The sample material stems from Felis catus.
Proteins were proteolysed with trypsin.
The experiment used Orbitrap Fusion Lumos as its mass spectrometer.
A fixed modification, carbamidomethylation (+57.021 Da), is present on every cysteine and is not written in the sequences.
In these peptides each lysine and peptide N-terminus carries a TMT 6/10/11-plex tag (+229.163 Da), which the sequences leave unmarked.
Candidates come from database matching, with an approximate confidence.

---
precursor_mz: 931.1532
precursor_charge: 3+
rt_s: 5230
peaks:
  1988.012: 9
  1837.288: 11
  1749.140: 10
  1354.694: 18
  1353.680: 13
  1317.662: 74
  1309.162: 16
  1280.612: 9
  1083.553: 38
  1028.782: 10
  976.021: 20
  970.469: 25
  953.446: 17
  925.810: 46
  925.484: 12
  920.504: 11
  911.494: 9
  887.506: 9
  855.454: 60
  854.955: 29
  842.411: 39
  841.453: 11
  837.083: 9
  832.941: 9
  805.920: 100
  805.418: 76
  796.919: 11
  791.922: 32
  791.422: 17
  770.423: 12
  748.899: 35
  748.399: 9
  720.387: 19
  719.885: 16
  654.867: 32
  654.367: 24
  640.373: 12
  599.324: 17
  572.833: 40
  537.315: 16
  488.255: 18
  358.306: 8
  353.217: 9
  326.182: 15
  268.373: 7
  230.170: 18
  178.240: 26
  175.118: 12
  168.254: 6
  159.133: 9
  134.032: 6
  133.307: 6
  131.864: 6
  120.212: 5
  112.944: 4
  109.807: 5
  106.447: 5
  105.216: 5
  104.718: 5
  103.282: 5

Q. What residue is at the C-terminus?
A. Arginine (R)

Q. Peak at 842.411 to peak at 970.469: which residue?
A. A gap of 128.058 fits glutamine (Q), residue mass 128.059.

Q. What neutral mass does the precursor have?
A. Take the m/z, subtract 1.00728, multiply what remains by 3, and you get 2790.438 Da.

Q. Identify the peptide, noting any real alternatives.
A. EEVKEAYMGNVLQGGEGQAPAR
Match probability: 99%
Also possible: nothing close

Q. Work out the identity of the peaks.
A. {"y1": 175.118, "whole tag": 230.170, "y3-NH3": 326.182, "b2": 488.255, "b5²⁺": 537.315, "b6²⁺": 572.833, "y6": 599.324, "b7²⁺": 654.367, "b7²⁺ 13C": 654.867, "b8²⁺": 719.885, "b8²⁺ 13C": 720.387, "b9²⁺": 748.399, "b10²⁺": 805.418, "b10²⁺ 13C": 805.920, "y9": 842.411, "b11²⁺": 854.955, "b12²⁺": 911.494, "prec-NH3³⁺": 925.484, "y10-NH3": 953.446, "y10": 970.469, "y11": 1083.553, "b21²⁺": 1309.162, "y14": 1353.680, "y14 13C": 1354.694}

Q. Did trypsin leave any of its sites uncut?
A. Cleavage did not occur after K4; the total is 1.